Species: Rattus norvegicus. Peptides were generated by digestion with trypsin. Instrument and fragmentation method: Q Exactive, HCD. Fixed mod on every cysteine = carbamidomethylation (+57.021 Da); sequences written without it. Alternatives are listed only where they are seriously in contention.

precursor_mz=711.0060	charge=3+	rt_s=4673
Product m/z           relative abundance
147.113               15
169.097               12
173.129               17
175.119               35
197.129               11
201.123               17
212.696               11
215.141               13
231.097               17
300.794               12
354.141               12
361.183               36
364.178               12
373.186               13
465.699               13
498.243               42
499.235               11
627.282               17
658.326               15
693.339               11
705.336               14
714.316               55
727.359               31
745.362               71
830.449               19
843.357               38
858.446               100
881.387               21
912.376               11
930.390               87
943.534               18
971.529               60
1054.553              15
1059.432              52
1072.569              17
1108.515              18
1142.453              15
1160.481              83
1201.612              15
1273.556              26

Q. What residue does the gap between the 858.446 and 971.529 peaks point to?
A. The gap amounts to 113.083; the matching residue is leucine or isoleucine (L/I) at residue mass 113.084.

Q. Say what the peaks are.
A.
| m/z | ion |
|---|---|
| 175.119 | y1 |
| 361.183 | y3 |
| 498.243 | y4 |
| 627.282 | y5 |
| 714.316 | y6 |
| 843.357 | y7 |
| 930.390 | y8 |
| 465.699 | y8^2+ |
| 1059.432 | y9 |
| 1160.481 | y10 |
| 1273.556 | y11 |
| 658.326 | b5 |
| 745.362 | b6 |
| 373.186 | b6^2+ |
| 858.446 | b7 |
| 971.529 | b8 |
| 1072.569 | b9 |
| 1201.612 | b10 |
| 912.376 | y8-18 |
| 727.359 | b6-18 |
| 364.178 | b6-18^2+ |
| 830.449 | a7 |
| 943.534 | a8 |
| 705.336 | prec-17^3+ |
| 173.129 | internal SL-28 |
| 197.129 | internal LT-18 |
| 201.123 | internal SL |
| 215.141 | internal LT |
| 231.097 | internal TE |
| 354.141 | internal SEH |

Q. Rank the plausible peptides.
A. RPEFQSLLTESESEHGER [99%]

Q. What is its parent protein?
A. RCG25289 (Epm2aip1, A6I3J2), residues 316 to 333.